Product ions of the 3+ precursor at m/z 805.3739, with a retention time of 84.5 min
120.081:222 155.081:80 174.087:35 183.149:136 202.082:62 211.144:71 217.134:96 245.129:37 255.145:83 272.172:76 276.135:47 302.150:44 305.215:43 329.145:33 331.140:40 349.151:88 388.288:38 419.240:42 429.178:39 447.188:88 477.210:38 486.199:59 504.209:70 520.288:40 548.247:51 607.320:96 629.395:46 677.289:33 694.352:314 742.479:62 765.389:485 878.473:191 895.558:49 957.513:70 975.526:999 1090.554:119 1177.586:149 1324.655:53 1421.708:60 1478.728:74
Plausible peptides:
- NSFQAEC[Carbamidomethyl]VGPFSDPLASSTFPR: firm, 99%
Calculated mass: 2413.1009 Da; Error: -0.4 ppm; Matched intensity: 91%; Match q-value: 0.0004; Protein's organism: Rattus norvegicus; Precursor neutral mass: 2413.100 Da
Assigned peaks:
120.08	imm. F
155.08	int GP
174.09	a2
183.15	int PL-CO
202.08	b2
211.14	int PL
217.13	int PF-CO
245.13	int PF
255.15	y2-NH3
272.17	y2
276.14	int FQ
302.15	int GPF
329.15	int QAE
331.14	b3-H2O
349.15	b3
419.24	y3
447.19	int PFSD
477.21	b4
520.29	y4
548.25	b5
607.32	y5
677.29	b6
694.35	y6
765.39	y7
878.47	y8
957.51	y9-H2O
975.53	y9
1090.55	y10
1177.59	y11
1324.66	y12
1421.71	y13
1478.73	y14

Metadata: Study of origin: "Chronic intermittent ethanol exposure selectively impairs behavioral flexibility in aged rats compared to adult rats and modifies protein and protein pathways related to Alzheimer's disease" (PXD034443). Taxonomy: Rattus norvegicus. Sample conditions: material: hippocampus; time: young adult (8 weeks old at start); tmt mix: ethanol gavage and water gavage rats; fraction: 15. enzyme=trypsin. Instrument: Q Exactive HF.